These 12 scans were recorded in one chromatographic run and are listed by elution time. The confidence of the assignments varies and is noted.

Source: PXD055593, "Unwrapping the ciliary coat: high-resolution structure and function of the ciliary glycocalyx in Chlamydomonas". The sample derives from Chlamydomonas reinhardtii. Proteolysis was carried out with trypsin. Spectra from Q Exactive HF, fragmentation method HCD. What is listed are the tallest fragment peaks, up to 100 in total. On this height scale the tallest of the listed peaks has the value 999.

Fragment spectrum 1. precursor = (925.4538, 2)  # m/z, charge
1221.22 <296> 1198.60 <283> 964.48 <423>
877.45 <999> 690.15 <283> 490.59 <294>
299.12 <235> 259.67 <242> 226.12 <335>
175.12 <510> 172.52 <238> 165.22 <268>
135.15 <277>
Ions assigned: 175.12 = y1 +R, 877.45 = y9, 964.48 = y10 +S, 1198.60 = y12 +PH, 226.12 = internal AGP
Matches:
#1 SAGPGAGPGPHSPGAASVYGR (uncertain, 60%)
#2 something else (uncertain, 40%)

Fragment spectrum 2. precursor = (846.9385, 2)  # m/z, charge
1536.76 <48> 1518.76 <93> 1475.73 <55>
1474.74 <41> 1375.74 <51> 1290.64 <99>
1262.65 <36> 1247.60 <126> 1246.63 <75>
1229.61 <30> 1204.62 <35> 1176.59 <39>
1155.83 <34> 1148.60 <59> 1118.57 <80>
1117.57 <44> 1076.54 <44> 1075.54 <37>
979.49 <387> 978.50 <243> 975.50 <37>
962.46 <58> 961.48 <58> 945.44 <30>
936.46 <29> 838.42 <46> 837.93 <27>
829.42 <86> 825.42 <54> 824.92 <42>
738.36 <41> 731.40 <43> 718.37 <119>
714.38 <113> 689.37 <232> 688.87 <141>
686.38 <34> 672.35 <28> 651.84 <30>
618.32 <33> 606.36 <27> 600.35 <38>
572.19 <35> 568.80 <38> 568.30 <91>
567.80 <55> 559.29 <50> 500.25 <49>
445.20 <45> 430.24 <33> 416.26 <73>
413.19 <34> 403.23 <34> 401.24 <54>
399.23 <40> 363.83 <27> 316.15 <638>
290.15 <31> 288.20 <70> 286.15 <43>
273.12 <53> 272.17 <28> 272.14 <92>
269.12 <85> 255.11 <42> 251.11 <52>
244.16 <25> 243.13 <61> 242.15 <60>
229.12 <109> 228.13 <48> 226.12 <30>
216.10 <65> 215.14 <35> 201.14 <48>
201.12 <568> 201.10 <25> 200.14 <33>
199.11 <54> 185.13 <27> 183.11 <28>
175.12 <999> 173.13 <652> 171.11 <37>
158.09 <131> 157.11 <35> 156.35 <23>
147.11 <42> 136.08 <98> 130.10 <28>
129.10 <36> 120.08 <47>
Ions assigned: 175.12 = y1 +R, 290.15 = y2 +N[Deamidated], 403.23 = y3 +L, 618.32 = y5 +TN, 979.49 = y8 +PTY, 568.30 = y9²⁺ +R, 689.37 = y11²⁺ +IE, 201.12 = b2 +SL, 316.15 = b3 +D, 714.38 = b6 +IER, 1075.54 = b9 +PTY, 1176.59 = b10 +T, 1290.64 = b11 +N, 1518.76 = b13 +LN[Deamidated], 157.11 = y1-H2O, 158.09 = y1-NH3, 272.14 = y2-H2O, 273.12 = y2-NH3, 500.25 = y4-NH3, 961.48 = y8-H2O, 962.46 = y8-NH3, 1117.57 = y9-H2O, 1118.57 = y9-NH3, 559.29 = y9-H2O²⁺, 1246.63 = y10-H2O, 1247.60 = y10-NH3, 1474.74 = y12-H2O, 1475.73 = y12-NH3, 738.36 = y12-NH3²⁺, 183.11 = b2-H2O, 173.13 = a2, 686.38 = a6, 1148.60 = a10, 837.93 = precursor-H2O²⁺, 838.42 = precursor-NH3²⁺, 171.11 = internal PT-CO, 199.11 = internal PT, 200.14 = internal NL-CO, 215.14 = internal IE-CO, 216.10 = internal TN, 228.13 = internal NL, 229.12 = internal LD, 243.13 = internal IE, 286.15 = internal ER, 399.23 = internal IER, 136.08 = imm(Y), 1076.54 = b9 iso1
Matches:
#1 SLDIERPTYTNLN[Deamidated]R (secure, 99%)
PTMs: deamidation on N13
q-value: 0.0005

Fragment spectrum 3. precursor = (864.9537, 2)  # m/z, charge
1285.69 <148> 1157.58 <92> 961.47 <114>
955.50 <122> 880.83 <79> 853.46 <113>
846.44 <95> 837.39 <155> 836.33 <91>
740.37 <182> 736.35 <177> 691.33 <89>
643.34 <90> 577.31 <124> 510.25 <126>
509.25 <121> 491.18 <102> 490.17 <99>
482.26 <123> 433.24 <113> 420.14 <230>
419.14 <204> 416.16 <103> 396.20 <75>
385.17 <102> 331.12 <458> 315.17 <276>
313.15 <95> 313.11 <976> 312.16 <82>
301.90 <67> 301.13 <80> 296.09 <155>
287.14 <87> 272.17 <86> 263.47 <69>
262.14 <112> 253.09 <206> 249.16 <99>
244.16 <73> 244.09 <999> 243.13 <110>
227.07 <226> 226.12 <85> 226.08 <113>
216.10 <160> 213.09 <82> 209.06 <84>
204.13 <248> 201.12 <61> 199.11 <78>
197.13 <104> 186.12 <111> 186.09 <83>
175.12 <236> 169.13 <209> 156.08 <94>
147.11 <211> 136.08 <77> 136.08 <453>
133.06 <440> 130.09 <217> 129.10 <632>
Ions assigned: 147.11 = y1 +K, 204.13 = y2 +G, 433.24 = y4 +TQ, 846.44 = y7 +HYL, 961.47 = y8 +D, 1285.69 = y11 +PVK, 643.34 = y11²⁺, 244.09 = b2 +DQ, 331.12 = b3 +S, 129.10 = y1-H2O, 130.09 = y1-NH3, 186.12 = y2-H2O, 315.17 = y3-NH3, 226.08 = b2-H2O, 227.07 = b2-NH3, 313.11 = b3-H2O, 216.10 = a2, 169.13 = internal PV-CO, 186.09 = internal QG, 197.13 = internal PV, 201.12 = internal SL, 253.09 = internal DH, 287.14 = internal TQG, 301.13 = internal HY, 577.31 = internal PVKDH, 740.37 = internal PVKDHY, 136.08 = imm(Y)
Matches:
#1 DQSLPVKDHYLTQGK (secure, 99%)
PTMs: none
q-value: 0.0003

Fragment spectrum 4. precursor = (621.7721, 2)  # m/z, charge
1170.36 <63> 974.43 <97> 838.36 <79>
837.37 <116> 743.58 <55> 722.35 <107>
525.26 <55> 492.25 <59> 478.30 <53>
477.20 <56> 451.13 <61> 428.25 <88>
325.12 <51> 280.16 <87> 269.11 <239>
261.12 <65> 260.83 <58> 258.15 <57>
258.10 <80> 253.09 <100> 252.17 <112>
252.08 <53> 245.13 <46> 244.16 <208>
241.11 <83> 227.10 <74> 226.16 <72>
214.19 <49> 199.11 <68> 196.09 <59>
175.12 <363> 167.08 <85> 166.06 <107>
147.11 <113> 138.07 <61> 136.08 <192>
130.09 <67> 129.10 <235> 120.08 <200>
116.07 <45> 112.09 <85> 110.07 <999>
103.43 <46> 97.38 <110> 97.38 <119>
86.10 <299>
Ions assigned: 175.12 = y1 +R, 722.35 = y6, 837.37 = y7 +D, 974.43 = y8 +H, 269.11 = b2 +MH, 241.11 = a2, 477.20 = internal EEFA, 110.07 = imm(H), 112.09 = imm(R-NH3), 120.08 = imm(F)
Matches:
#1 MHHDEEFAAR (favoured, 70%)
#2 something else (outside chance, 30%)

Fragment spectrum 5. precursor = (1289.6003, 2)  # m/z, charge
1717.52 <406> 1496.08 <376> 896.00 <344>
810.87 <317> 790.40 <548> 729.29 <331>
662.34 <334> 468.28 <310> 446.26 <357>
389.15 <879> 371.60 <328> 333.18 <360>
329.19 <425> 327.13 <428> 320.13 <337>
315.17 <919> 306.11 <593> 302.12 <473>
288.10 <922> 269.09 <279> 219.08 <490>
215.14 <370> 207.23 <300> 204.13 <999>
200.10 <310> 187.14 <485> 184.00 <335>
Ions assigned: 204.13 = y2 +GK, 333.18 = y3 +E, 446.26 = y4 +I, 662.34 = y6 +DT, 790.40 = y7 +Q, 219.08 = b2 +MS, 306.11 = b3 +S, 315.17 = y3-H2O, 288.10 = b3-H2O, 187.14 = internal TI-CO, 200.10 = internal AQ, 215.14 = internal TI, 302.12 = internal SMT-H2O, 320.13 = internal SMT
Matches:
#1 MSSMTINFSAQTSSNSLQDTIEGK picked at isotope +1 (favoured, 80%)
#2 something else (outside chance, 20%)

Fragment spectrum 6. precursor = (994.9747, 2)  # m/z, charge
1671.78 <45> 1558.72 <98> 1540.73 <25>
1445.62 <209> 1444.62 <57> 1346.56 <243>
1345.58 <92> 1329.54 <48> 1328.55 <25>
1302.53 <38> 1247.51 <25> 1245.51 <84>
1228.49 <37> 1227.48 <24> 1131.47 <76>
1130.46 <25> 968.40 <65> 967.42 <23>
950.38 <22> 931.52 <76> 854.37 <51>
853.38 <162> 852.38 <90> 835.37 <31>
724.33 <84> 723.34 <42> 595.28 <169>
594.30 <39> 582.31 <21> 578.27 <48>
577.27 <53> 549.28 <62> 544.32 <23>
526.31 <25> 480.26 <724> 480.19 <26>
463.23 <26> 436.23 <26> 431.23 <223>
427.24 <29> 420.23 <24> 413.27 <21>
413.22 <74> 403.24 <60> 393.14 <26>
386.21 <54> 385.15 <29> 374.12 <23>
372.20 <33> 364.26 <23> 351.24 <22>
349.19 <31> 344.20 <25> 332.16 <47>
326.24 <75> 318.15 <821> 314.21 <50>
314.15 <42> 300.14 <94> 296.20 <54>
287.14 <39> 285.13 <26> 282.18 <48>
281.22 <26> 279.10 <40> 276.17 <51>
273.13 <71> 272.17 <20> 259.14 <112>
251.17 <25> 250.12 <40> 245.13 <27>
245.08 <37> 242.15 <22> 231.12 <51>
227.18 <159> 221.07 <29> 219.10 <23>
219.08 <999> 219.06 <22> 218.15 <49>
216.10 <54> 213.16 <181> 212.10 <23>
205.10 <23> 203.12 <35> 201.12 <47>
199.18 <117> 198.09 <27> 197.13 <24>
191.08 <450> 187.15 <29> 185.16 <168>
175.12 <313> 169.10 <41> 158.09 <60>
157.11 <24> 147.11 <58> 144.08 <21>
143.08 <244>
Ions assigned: 175.12 = y1 +R, 276.17 = y2 +T, 480.26 = y4 +GF, 595.28 = y5 +N[Deamidated], 724.33 = y6 +E, 853.38 = y7 +E, 968.40 = y8 +D, 1131.47 = y9 +Y, 1245.51 = y10 +N, 1346.56 = y11 +T, 1445.62 = y12 +V, 1558.72 = y13 +L, 1671.78 = y14 +L, 219.08 = b2 +SM, 318.15 = b3 +V, 431.23 = b4 +L, 544.32 = b5 +L, 157.11 = y1-H2O, 158.09 = y1-NH3, 259.14 = y2-NH3, 463.23 = y4-NH3, 577.27 = y5-H2O, 578.27 = y5-NH3, 835.37 = y7-H2O, 950.38 = y8-H2O, 1227.48 = y10-H2O, 1228.49 = y10-NH3, 1328.55 = y11-H2O, 1329.54 = y11-NH3, 300.14 = b3-H2O, 413.22 = b4-H2O, 526.31 = b5-H2O, 191.08 = a2, 403.24 = a4, 185.16 = internal VL-CO, 198.09 = internal TN-H2O, 199.18 = internal LL-CO, 201.12 = internal VT, 203.12 = internal MV-CO, 205.10 = internal GF, 213.16 = internal VL, 216.10 = internal TN, 227.18 = internal LL, 231.12 = internal MV, 279.10 = internal YD, 296.20 = internal LVT-H2O, 314.21 = internal LVT, 326.24 = internal VLL, 344.20 = internal MVL, 374.12 = internal DEE, 393.14 = internal NYD
Matches:
#1 SMVLLVTNYDEEN[Deamidated]GFTR (secure, 99%)
PTMs: deamidation on N13
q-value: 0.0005

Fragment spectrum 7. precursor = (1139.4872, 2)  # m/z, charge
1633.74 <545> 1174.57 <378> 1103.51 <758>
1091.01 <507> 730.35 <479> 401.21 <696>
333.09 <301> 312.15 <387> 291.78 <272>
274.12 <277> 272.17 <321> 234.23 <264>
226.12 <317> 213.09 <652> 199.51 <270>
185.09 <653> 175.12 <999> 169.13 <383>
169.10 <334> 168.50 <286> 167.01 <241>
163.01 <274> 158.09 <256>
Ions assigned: 175.12 = y1 +R, 730.35 = y6, 1103.51 = y9 +PFE, 1174.57 = y10 +A, 1633.74 = y14, 213.09 = b2 +DP, 312.15 = b3 +V, 158.09 = y1-NH3, 185.09 = a2, 169.10 = internal AP, 274.12 = internal LC[Carbamidomethyl], 333.09 = internal C[Carbamidomethyl]GD
Matches:
#1 DPVC[Carbamidomethyl]GDGLC[Carbamidomethyl]EAPFEFASYSR picked at isotope +1 (probable, 90%)
PTMs: carbamidomethylation on C4 and carbamidomethylation on C9
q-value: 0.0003

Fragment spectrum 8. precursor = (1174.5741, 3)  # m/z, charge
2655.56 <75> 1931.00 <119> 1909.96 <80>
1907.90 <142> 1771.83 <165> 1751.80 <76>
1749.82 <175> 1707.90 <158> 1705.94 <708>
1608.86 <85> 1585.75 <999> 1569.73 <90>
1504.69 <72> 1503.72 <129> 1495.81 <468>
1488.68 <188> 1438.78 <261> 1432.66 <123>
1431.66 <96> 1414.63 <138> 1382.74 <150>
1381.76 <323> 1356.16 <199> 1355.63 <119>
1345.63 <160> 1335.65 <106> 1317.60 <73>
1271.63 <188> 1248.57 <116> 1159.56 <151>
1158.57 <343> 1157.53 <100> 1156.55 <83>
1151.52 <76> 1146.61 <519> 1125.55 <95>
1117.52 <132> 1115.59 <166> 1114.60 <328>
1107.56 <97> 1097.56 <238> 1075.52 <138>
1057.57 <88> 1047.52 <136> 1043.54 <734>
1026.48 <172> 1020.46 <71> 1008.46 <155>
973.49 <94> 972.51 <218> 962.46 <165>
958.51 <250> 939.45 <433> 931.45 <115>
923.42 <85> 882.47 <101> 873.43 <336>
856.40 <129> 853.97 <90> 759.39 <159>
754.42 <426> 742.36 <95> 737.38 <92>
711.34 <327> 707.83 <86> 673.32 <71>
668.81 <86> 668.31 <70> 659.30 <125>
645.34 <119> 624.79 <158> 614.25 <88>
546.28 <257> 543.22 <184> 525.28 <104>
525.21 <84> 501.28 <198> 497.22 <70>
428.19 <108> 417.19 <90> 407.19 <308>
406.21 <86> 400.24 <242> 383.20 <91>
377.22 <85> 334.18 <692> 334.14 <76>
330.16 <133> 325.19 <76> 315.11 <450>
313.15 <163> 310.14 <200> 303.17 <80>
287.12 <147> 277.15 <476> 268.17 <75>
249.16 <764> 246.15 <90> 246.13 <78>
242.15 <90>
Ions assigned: 246.15 = y2 +AR, 546.28 = y5 +GGW, 645.34 = y6 +V, 759.39 = y7 +N, 873.43 = y8 +N, 972.51 = y9 +V, 1043.54 = y10 +A, 1158.57 = y11 +D, 1271.63 = y12 +L, 1431.66 = y13 +C[Carbamidomethyl], 1488.68 = y14 +G, 1585.75 = y15 +P, 1771.83 = y17 +SV, 1355.63 = y26²⁺, 277.15 = b2 +YL, 334.18 = b3 +G, 1335.65 = b13, 1749.82 = b17, 1125.55 = b22²⁺, 742.36 = y7-NH3, 856.40 = y8-NH3, 1414.63 = y13-NH3, 707.83 = y13-NH3²⁺, 1248.57 = y24-H2O²⁺, 1146.61 = b11-NH3, 1503.72 = b15-H2O, 1504.69 = b15-NH3, 249.16 = a2, 242.15 = internal LGA, 310.14 = internal PPD, 315.11 = internal PGC[Carbamidomethyl], 428.19 = internal PGC[Carbamidomethyl]L, 525.28 = internal PVRGD, 543.22 = internal PGC[Carbamidomethyl]LD, 614.25 = internal PGC[Carbamidomethyl]LDA
Matches:
#1 YLGAPPPDPVRGDADLDSVPGC[Carbamidomethyl]LDAVNNVGGWAR picked at isotope +1 (secure, 99%)
PTMs: carbamidomethylation on C22
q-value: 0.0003

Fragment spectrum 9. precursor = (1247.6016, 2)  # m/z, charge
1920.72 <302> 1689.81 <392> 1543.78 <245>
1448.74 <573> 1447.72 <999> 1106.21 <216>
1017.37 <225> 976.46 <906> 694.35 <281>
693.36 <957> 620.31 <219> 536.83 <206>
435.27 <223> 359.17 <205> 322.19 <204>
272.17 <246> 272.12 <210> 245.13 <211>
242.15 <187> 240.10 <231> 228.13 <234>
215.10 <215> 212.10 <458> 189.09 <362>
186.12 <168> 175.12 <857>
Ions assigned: 175.12 = y1 +R, 322.19 = y2 +F, 435.27 = y3 +I, 693.36 = y5 +EE, 976.46 = y8 +PAD, 1447.72 = y12, 1689.81 = y15 +GAN, 189.09 = b2 +ST, 1543.78 = y13-H2O, 272.12 = b3-H2O, 212.10 = internal NP, 215.10 = internal DV, 228.13 = internal NI, 245.13 = internal PF, 359.17 = internal NPF
Matches:
#1 STTDVGATAGANPFNIPADEEIFR picked at isotope +1 (probable, 90%)
PTMs: none
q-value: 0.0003

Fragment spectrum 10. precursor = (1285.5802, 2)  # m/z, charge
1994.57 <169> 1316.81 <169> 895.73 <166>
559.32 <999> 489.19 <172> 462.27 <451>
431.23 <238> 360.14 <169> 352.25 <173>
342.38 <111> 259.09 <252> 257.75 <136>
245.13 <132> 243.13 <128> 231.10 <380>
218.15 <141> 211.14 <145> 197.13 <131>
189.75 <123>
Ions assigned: 218.15 = y2 +AK, 462.27 = y4 +PF, 559.32 = y5 +P, 231.10 = b2 +TE, 360.14 = b3 +E, 489.19 = b4 +E, 211.14 = internal LP, 243.13 = internal EL, 245.13 = internal PF, 259.09 = internal EE
Matches:
#1 TEEELVEDDEEVDMSFLPPFAK picked at isotope +1 (probable, 90%)
PTMs: none
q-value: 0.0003

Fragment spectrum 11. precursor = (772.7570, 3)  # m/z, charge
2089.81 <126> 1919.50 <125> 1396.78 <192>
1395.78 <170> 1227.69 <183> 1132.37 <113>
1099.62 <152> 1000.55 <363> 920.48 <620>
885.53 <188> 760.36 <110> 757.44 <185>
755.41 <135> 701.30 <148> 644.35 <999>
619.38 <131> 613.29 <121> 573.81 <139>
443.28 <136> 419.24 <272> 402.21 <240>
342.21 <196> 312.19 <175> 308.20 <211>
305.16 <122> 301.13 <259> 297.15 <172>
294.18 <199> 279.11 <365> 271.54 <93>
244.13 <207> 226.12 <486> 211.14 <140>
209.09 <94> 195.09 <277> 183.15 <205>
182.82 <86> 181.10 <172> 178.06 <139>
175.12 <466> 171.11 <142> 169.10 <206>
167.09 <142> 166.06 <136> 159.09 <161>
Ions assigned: 175.12 = y1 +R, 419.24 = y3 +PF, 644.35 = y5 +PQ, 757.44 = y6 +L, 885.53 = y7 +K, 1000.55 = y8 +D, 1099.62 = y9 +V, 1227.69 = y11 +GA, 1395.78 = y13 +PA, 308.20 = b3 +PPL, 619.38 = b6 +PTL, 920.48 = b8 +WD, 305.16 = y2-NH3, 402.21 = y3-NH3, 169.10 = internal PA, 171.11 = internal AV, 183.15 = internal PL-CO, 211.14 = internal PL, 226.12 = internal PQ, 244.13 = internal DK, 294.18 = internal LPT-H2O, 297.15 = internal PAGA, 312.19 = internal LPT, 613.29 = internal PTLWD, 159.09 = imm(W), 1396.78 = y13 iso1
Matches:
#1 PPLPTLWDPAGAVDKLPQPFR picked at isotope +1 (secure, 99%)
PTMs: none
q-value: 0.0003

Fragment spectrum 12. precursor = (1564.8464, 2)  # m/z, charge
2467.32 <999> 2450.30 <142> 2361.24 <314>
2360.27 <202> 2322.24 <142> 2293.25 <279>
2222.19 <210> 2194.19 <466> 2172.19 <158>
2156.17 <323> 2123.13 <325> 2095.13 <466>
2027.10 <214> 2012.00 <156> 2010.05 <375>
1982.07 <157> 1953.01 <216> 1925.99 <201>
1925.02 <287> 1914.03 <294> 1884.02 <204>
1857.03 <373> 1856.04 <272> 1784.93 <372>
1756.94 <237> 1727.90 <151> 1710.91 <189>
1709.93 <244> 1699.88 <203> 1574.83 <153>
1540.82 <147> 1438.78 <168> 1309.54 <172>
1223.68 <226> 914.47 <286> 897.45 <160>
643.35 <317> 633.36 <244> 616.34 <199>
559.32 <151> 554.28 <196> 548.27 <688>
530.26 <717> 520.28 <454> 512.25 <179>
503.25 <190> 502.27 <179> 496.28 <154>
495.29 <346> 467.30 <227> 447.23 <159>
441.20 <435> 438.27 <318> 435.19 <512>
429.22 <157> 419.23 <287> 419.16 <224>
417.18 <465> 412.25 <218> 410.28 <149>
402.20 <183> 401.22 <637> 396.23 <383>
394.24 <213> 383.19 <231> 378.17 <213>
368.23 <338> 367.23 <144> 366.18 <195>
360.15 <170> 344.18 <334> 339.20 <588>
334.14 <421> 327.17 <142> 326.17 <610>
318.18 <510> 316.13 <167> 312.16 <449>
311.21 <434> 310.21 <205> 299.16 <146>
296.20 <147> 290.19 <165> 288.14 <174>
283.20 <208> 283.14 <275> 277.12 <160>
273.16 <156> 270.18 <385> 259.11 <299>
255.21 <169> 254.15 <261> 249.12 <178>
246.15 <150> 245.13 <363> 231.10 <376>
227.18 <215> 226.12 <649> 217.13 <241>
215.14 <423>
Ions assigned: 246.15 = y3 +VGA, 1709.93 = y18, 1857.03 = y19 +F, 1914.03 = y20 +G, 2027.10 = y21 +L, 2156.17 = y22 +E, 2467.32 = y25 +PVD, 215.14 = b2 +LT, 344.18 = b3 +E, 548.27 = b5 +FG, 1574.83 = b14, 1784.93 = b16 +PL, 1884.02 = b17 +V, 1438.78 = y16-H2O, 2450.30 = y25-NH3, 326.17 = b3-H2O, 530.26 = b5-H2O, 643.35 = b6-H2O, 520.28 = a5, 1856.04 = a17, 226.12 = internal GPA, 270.18 = internal GLV, 283.14 = internal GPAG, 310.21 = internal IPV, 312.16 = internal PVD, 316.13 = internal EFG-H2O, 318.18 = internal FGI, 334.14 = internal EFG, 339.20 = internal PAGL, 360.15 = internal TEF-H2O, 367.23 = internal GIPV, 378.17 = internal TEF, 435.19 = internal TEFG, 438.27 = internal PAGLV, 441.20 = internal PVDE, 447.23 = internal EFGI, 554.28 = internal PVDEL
Matches:
#1 LTEFGIPVDELGFRPLVTNTSTGPAGLVVGA picked at isotope +1 (probable, 90%)
PTMs: none
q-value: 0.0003